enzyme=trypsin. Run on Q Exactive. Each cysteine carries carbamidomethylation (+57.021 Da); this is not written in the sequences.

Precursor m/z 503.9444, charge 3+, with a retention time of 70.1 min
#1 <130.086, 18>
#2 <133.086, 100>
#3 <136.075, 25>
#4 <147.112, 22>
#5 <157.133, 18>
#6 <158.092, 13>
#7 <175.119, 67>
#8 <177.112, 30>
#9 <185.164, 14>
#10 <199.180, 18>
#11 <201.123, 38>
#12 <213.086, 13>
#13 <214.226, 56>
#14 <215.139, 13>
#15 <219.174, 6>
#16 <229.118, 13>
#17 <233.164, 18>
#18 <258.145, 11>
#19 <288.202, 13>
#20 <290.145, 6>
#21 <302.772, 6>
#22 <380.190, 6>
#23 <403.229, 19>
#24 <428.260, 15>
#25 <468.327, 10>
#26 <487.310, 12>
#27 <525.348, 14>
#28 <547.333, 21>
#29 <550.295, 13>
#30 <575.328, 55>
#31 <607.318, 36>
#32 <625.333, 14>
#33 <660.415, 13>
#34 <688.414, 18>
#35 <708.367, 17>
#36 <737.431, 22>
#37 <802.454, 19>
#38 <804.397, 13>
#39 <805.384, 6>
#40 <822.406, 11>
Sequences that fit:
- SRIAFINTGFLDR, high
Modified residues: none; Elemental formula: C68H108N20O19; Theoretical neutral mass: 1508.8100 Da; Precursor mass error: +0.9 ppm; Explained intensity: 42%; Neutral mass: 1508.811 Da; Stretches of unproven order: S1-A4
Ion assignments:
158.092  y1-NH3
175.119  y1
290.145  y2
403.229  y3
428.260  b4
547.333  a5
550.295  y4
575.328  b5
607.318  y5
625.333  y11-NH3^2
660.415  a6
688.414  b6
708.367  y6
802.454  b7
804.397  y7-H2O
805.384  y7-NH3
822.406  y7